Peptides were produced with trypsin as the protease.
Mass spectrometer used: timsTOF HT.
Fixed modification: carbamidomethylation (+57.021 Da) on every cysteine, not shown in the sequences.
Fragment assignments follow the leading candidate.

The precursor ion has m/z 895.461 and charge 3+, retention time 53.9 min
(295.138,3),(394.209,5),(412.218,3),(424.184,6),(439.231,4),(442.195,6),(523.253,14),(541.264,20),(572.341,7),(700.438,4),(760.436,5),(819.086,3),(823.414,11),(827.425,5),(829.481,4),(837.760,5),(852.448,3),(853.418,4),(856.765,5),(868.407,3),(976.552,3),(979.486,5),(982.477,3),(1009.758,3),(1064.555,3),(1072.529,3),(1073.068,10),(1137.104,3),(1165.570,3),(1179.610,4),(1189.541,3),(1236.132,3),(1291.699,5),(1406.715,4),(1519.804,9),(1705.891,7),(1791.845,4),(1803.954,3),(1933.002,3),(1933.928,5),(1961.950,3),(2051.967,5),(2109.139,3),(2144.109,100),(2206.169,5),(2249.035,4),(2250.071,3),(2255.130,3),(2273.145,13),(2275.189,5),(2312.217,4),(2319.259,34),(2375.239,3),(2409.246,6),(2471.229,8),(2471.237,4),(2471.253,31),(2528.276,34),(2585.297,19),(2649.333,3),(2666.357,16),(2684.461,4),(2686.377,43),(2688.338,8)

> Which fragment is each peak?
394.209 -> b5-18 | 412.218 -> b5 | 439.231 -> int(PNQV) | 442.195 -> int(TEPN) | 523.253 -> b6-18 | 541.264 -> b6 | 572.341 -> y5 | 700.438 -> y6 | 829.481 -> y7 | 976.552 -> y8 | 979.486 -> b10 | 1165.570 -> b11 | 1236.132 -> y21^2+ | 1291.699 -> y11 | 1406.715 -> y12 | 1519.804 -> y13 | 1705.891 -> y14 | 1933.002 -> y16 | 2144.109 -> y18 | 2255.130 -> y19-18 | 2273.145 -> y19 | 2471.253 -> y21 | 2528.276 -> y22 | 2585.297 -> y23

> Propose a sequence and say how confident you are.
VGGPTEPNQVWIDLSDFEKPTINK, 99%

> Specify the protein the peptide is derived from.
HmuY protein (D1632_13140, A0A3M7L735), residues 41 to 64.

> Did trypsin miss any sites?
Zero missed sites.

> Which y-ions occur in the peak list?
y5, y6, y7, y8, y11, y12, y13, y14, y16, y18, y19, y21, y22 and y23.

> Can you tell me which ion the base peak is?
m/z 2144.109 is identified as y18, representing the last 18 residues (PNQVWIDLSDFEKPTINK), charge 1+.